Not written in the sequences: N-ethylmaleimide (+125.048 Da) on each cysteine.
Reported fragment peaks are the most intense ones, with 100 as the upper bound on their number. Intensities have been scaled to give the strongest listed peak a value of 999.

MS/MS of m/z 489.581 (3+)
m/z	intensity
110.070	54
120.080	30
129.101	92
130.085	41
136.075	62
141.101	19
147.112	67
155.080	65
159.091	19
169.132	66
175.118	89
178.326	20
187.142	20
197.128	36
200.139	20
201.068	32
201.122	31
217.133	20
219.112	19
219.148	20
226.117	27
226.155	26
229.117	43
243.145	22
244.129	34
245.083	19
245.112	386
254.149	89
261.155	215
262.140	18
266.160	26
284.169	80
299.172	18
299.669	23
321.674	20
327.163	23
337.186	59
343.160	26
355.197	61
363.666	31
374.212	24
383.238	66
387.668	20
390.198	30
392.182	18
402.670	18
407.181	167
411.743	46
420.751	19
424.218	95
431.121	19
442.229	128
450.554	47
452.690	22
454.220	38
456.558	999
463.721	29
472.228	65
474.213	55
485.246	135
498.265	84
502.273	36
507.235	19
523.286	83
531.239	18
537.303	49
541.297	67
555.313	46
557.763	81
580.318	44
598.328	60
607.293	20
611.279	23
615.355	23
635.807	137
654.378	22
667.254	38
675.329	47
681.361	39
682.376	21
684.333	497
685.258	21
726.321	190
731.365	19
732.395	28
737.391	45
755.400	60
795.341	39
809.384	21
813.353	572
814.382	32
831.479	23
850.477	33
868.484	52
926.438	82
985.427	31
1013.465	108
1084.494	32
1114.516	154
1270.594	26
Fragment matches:
- y1, 147.112
- y2, 284.169
- y3, 383.238
- y4, 498.265
- y5, 726.321
- y5(2+), 363.666
- y6, 813.353
- y6(2+), 407.181
- y7, 926.438
- y7(2+), 463.721
- y8, 1013.465
- y8(2+), 507.235
- y9, 1114.516
- y9(2+), 557.763
- y10(2+), 607.293
- y11, 1270.594
- y11(2+), 635.807
- y12(2+), 684.333
- y12(3+), 456.558
- b2, 197.128
- b3, 254.149
- b6, 541.297
- b7, 654.378
- b10, 1084.494
- y1-H2O, 129.101
- y1-NH3, 130.085
- y2-H2O, 266.160
- y6-H2O, 795.341
- y12-H2O(2+), 675.329
- b6-H2O, 523.286
- a2, 169.132
- a3, 226.155
- internal PG, 155.080
- internal VT, 201.122
- internal PGVT, 355.197
- internal SCD, 431.121
- internal PGVTS, 442.229
- internal PGVTSI, 555.313
- imm H, 110.070
Match: VPGVTSISCDVHK (prob. 99%)
Chemical formula: C63H103N17O21S; Theoretical neutral mass: 1465.7235 Da; Matched intensity: 63%; Cleavages seen: 12 of 12; Neutral mass: 1465.721 Da; Residues the ladder does not order: none

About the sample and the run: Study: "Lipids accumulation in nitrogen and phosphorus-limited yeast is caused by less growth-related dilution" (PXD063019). Organisms in this study: Yarrowia lipolytica and Rhodotorula toruloides. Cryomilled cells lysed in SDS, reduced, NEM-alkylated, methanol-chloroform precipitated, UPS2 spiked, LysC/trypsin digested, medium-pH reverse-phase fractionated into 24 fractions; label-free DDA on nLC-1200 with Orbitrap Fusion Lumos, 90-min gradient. Sample details: strain: IFO0880; material: cells; method: label-free data-dependent acquisition, Orbitrap Fusion Lumos. Protein digestion was performed with trypsin. Spectra were acquired by HCD fragmentation.